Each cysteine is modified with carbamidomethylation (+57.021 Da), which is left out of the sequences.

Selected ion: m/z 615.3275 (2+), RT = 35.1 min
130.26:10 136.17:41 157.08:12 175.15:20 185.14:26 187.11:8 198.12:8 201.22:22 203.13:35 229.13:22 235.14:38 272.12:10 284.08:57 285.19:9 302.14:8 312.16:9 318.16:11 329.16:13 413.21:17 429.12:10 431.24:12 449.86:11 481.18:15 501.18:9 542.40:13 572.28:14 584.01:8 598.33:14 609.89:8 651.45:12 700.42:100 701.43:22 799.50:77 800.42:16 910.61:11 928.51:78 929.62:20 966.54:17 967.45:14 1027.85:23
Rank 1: TTVEVSANVGPR
Certainty: very strong, 99%
Alternative assignments: none
Molecular formula: C51H88N16O19
Precursor error: -0.6 ppm
Share of listed intensity explained: 62%
Bonds covered: 7 of 11
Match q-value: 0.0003
Source protein: DNA topoisomerase 1 (topA, A0AAX3WAC4)
Ions assigned:
- y1-H2O, 157.08
- y1 or a2, 175.15
- b2-H2O, 185.14
- b2, 203.13
- y2, 272.12
- b3-H2O, 284.08
- b3, 302.14
- y3-NH3, 312.16
- y3, 329.16
- b4-H2O, 413.21
- b4, 431.24
- y5, 542.40
- y7, 700.42
- y7 isotope, 701.43
- y8, 799.50
- y8 isotope, 800.42
- y9, 928.51
- y9 isotope, 929.62

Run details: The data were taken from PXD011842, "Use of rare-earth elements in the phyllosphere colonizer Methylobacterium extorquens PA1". Taxon: Methylorubrum extorquens PA1. Recorded for this sample: strain: PA1; material: bacterial cells. Proteolysis was carried out with trypsin. Recorded with HCD fragmentation (instrument: Orbitrap Fusion). Fragment tolerance: 0.5 m/z.